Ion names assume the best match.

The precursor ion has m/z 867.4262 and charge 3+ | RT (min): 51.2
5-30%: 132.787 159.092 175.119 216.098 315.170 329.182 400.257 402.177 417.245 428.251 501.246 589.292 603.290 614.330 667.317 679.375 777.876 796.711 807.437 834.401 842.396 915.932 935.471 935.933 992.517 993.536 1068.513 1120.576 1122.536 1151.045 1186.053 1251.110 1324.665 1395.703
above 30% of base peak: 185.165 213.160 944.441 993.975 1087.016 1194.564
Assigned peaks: 175.12 y1 +R; 417.25 y3 +LE; 679.38 y5 +YV; 807.44 y6 +Q; 992.52 y8 +GQ; 1120.58 y9 +Q; 1324.67 y11 +GF; 1395.70 y12 +A; 842.40 y14++ +E(+21.98)H; 915.93 y15++ +F; 944.44 y16++ +G; 993.98 y17++ +V; 1087.02 y18++ +W; 1122.54 y19++ +A; 1151.05 y20++ +G; 1194.56 y21++ +S; 796.71 y21+++; 1251.11 y22++ +L; 834.40 y22+++; 213.16 b2 +VL; 428.25 b5 +SGA; 614.33 b6 +W; 1068.51 b10; 603.29 b11++ +H; 667.32 b13++ +AG; 935.93 y16-NH3++; 1186.05 y21-NH3++; 185.17 a2; 400.26 a5; 216.10 int SGA; 329.18 int LSGA; 402.18 int SGAW; 159.09 immonium W
Rank 1: VLSGAWVGFEHAGFQGQQYVLER with a sodium ion in place of a proton (+21.982 Da) (unlocalised) (confidence 90%)

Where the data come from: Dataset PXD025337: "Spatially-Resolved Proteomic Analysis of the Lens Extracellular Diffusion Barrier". The sample derives from Bos taurus. Experimental condition: material: lens cortex (laser capture microdissected). The digesting enzyme was trypsin. Setup: Q Exactive Plus, HCD.